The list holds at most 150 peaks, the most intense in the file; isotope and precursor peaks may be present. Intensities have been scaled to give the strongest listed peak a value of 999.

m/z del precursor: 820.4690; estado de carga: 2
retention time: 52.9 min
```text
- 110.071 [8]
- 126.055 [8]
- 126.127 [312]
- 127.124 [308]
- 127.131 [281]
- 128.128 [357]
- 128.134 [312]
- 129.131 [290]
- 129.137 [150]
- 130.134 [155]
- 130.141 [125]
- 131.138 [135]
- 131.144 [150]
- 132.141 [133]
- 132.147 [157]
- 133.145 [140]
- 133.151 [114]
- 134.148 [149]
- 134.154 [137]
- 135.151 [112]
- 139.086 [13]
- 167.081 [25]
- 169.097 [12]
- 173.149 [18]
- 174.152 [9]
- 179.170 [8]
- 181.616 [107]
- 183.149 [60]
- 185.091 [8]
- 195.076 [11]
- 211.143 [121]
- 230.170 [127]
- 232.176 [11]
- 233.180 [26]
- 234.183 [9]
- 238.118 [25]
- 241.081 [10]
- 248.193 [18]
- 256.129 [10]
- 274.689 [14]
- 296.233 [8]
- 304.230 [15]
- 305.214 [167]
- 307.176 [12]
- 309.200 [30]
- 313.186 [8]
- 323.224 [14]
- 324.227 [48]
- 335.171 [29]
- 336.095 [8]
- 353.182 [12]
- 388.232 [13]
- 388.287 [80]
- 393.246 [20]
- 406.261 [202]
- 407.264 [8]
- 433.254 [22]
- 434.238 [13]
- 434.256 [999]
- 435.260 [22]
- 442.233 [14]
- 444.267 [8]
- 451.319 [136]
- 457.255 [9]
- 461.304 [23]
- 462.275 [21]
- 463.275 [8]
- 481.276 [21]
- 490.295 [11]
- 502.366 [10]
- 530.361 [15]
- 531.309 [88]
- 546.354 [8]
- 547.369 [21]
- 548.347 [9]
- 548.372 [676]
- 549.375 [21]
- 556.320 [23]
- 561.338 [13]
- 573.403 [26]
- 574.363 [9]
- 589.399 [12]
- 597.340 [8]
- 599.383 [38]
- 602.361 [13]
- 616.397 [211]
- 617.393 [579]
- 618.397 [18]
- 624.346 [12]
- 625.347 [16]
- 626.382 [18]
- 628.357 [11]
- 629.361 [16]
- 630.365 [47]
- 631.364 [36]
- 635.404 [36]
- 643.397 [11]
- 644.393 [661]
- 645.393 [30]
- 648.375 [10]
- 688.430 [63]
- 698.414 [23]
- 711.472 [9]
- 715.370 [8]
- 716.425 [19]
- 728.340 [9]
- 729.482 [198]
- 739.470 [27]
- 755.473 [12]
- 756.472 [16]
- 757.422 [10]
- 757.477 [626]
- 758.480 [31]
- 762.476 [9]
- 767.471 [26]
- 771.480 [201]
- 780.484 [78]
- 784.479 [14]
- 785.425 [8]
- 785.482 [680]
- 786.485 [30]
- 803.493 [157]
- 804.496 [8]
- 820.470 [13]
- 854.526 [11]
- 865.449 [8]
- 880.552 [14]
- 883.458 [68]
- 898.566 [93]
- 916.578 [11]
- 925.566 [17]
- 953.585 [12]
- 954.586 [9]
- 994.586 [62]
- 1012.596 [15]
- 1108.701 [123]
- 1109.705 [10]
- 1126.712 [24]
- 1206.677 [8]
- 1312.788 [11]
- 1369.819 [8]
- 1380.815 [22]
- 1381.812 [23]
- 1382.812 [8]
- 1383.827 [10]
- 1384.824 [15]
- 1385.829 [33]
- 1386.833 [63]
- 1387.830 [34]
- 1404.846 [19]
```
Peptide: [TMTpro]-EPLIPAS[Phospho]PK[TMTpro]
Probability correct: 99%
Modifications: a TMTpro tag on the N-terminus, phosphorylation on S7 and a TMTpro tag on K9; Molecular formula: C60[13C]14H125N12[15N]4O22P; Calculated monoisotopic mass: 1638.9243 Da; Intensity explained: 84%; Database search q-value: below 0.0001; Protein: FH1/FH2 domain-containing protein 1 (FHOD1, Q9Y613); Position in protein: 517-525
Annotated peaks: 126.127 = reporter ion, 127.124 = reporter ion, 127.131 = reporter ion, 128.128 = reporter ion, 128.134 = reporter ion, 129.131 = reporter ion, 129.137 = reporter ion, 130.134 = reporter ion, 130.141 = reporter ion, 131.138 = reporter ion, 131.144 = reporter ion, 132.141 = reporter ion, 132.147 = reporter ion, 133.145 = reporter ion, 133.151 = reporter ion, 134.148 = reporter ion, 134.154 = reporter ion, 135.151 = reporter ion, 169.097 = internal PA, 183.149 = internal PL-CO, 211.143 = internal PL, 305.214 = whole tag, 324.227 = internal PLI, 336.095 = internal PAS[Phospho], 393.246 = y5-H3PO4++, 406.261 = a1, 407.264 = a1 13C, 434.256 = b1, 435.260 = b1 13C, 442.233 = y5++, 451.319 = y1, 530.361 = y2-H2O, 531.309 = b2, 548.372 = y2, 549.375 = y2 13C, 616.397 = a3, 617.393 = y3-H3PO4, 618.397 = y3-H3PO4 13C, 626.382 = b3-H2O, 644.393 = b3, 645.393 = b3 13C, 688.430 = y4-H3PO4, 715.370 = y3, 729.482 = a4, 739.470 = b4-H2O, 757.477 = b4, 758.480 = b4 13C, 771.480 = parent-H3PO4++, 785.482 = y5-H3PO4, 786.485 = y5-H3PO4 13C, 820.470 = parent++, 854.526 = b5, 865.449 = y5-H2O, 883.458 = y5, 898.566 = y6-H3PO4, 925.566 = b6, 994.586 = b7-H3PO4, 1108.701 = y8-H3PO4, 1109.705 = y8-H3PO4 13C, 1206.677 = y8

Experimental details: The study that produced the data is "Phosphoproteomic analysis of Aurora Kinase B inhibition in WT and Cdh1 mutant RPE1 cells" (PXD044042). Sample species: Homo sapiens. Conditions of this sample: strain: RPE1; material: cells; tmt mix: wild type and Cdh1 mutant, barasertib and untreated. Digestion protease: trypsin. The measurements used Orbitrap Eclipse as the mass spectrometer and HCD for fragmentation.